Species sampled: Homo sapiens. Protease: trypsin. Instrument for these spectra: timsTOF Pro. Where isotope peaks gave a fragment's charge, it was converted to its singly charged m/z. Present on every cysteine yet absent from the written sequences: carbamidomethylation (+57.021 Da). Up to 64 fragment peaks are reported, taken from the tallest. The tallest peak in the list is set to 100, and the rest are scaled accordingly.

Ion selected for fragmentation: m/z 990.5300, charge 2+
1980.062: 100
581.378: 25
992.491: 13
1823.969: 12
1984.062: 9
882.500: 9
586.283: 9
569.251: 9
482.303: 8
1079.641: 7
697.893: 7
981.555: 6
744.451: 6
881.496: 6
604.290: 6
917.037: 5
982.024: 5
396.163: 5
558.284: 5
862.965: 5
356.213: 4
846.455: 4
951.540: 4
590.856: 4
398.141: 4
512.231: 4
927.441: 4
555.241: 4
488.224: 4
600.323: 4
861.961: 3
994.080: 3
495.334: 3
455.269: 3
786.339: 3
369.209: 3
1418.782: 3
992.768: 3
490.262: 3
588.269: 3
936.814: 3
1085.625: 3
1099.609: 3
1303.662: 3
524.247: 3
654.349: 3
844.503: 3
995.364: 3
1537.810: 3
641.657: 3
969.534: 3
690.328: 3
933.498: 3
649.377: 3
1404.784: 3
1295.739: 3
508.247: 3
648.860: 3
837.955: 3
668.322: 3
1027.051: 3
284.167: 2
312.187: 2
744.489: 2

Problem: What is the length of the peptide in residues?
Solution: The peptide is 18 residues long.

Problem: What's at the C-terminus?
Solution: R (arginine).

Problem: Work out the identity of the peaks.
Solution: 482.30: y4; 569.25: b6-NH3; 581.38: y5; 586.28: b6; 590.86: y10++; 668.32: b7-NH3; 697.89: y12++; 744.45: y6; 861.96: y15++; 881.50: y7; 982.02: prec-NH3++; 1079.64: y9; 1823.97: y16; 1980.06: prec

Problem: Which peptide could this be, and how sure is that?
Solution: GVTDNVVDTVVHYVPLPR
Match probability: 99%

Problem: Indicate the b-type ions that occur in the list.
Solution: b6.